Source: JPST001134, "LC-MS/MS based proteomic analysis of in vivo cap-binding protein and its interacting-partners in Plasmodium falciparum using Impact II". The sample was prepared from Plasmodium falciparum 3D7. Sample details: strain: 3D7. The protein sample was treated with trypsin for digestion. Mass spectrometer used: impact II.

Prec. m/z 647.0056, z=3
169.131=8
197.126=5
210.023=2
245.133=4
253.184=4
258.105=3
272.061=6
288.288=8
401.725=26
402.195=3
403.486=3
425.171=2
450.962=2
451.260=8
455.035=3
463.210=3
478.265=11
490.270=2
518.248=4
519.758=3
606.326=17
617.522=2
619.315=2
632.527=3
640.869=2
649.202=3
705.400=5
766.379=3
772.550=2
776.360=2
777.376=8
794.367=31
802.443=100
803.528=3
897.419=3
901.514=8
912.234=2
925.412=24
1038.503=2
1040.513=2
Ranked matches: {"(+42.01)-LSFQEFMIVPVGAPSFK": "doubtful"}
Fragment ions:
internal-VP 197.126
internal-MI 245.133
y8^2 401.725
y9^2 451.260
y4 478.265
y6 606.326
y7 705.400
a6 766.379
b6-H2O 776.360
b6 794.367
y8 802.443
a7 897.419
y9 901.514
b7 925.412
b8 1038.503